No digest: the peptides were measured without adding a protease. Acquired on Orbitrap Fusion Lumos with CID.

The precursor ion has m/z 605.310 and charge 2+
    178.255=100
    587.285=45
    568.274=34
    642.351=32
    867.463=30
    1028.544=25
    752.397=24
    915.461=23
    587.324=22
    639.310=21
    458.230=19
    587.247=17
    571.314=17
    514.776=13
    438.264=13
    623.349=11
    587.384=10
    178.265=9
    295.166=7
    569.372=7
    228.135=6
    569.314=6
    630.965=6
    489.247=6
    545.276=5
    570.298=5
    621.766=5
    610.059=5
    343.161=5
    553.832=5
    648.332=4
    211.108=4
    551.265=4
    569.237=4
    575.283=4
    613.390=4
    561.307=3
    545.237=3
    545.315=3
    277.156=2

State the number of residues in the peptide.
Residue count: 11.

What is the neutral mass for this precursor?
Computed: 1208.605 Da. Method: (m/z − 1.00728) × 2.

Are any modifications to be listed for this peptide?
No modifications to list.

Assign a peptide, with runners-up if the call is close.
  NLDPGAALYLY, almost certain, 99%

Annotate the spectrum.
211.108 b2-NH3
228.135 b2
277.156 y2-H2O
295.166 y2
343.161 b3
458.230 y3
568.274 b6
571.314 y4
639.310 b7
642.351 y5
752.397 b8
867.463 y8
915.461 b9
1028.544 b10

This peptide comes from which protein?
BarH-like 1 homeobox protein (BARHL1, Q9BZE3), residues 270 to 280.

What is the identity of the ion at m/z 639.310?
Identity of m/z 639.310: b7 - the first 7 residues (NLDPGAA), charge 1+.

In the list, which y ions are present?
y2, y3, y4, y5 and y8.